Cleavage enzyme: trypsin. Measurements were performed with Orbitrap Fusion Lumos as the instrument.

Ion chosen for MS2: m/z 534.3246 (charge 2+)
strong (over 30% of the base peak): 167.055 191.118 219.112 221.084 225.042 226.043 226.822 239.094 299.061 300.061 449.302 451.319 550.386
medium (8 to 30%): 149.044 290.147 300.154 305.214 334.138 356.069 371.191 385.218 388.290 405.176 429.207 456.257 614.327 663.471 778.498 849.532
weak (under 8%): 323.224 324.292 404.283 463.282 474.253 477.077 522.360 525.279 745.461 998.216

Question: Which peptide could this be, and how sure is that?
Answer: AFADIVK(+304.21), probability 0.98

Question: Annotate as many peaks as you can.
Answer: 451.319 -> y1, 550.386 -> y2, 663.471 -> y3, 778.498 -> y4, 849.532 -> y5, 219.112 -> b2, 290.147 -> b3, 405.176 -> b4, 191.118 -> a2, 300.154 -> int. ADI, 334.138 -> int. FAD, 305.214 -> whole tag